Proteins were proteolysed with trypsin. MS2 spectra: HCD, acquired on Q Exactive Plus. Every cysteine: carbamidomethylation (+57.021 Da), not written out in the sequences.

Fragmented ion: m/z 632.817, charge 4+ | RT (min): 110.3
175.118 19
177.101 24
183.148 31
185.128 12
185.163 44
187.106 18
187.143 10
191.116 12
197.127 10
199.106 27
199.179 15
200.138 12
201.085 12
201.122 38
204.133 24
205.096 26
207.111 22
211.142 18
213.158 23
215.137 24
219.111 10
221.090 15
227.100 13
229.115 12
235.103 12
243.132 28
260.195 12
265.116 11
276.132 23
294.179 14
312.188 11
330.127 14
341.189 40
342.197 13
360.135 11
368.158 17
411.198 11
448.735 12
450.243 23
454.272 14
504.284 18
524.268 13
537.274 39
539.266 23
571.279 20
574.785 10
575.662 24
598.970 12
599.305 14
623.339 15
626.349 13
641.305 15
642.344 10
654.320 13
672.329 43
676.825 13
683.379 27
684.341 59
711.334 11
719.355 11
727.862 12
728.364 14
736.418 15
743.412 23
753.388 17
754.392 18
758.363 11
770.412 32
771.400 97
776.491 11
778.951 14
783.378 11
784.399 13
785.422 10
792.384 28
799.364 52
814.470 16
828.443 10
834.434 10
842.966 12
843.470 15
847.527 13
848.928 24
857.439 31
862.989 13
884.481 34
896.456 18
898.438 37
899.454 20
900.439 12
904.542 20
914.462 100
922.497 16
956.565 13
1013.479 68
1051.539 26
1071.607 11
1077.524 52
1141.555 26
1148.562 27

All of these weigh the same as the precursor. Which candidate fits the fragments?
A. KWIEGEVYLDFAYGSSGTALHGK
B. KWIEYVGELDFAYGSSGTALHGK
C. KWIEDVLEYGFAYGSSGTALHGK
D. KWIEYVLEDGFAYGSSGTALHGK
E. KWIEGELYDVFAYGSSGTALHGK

Answer: C (KWIEDVLEYGFAYGSSGTALHGK).

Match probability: 99%
Fragment ions: 204.133 y2 | 341.189 y3 | 454.272 y4 | 683.379 y7 | 342.197 y7^2 | 770.412 y8 | 857.439 y9 | 914.462 y10 | 1077.524 y11 | 539.266 y11^2 | 1148.562 y12 | 574.785 y12^2 | 676.825 y14^2 | 758.363 y15^2 | 672.329 b5 | 771.400 b6 | 884.481 b7 | 187.106 y2-NH3 | 896.456 y10-H2O | 448.735 y10-H2O^2 | 654.320 b5-H2O | 753.388 b6-H2O | 276.132 internal GFA | 368.158 internal YGF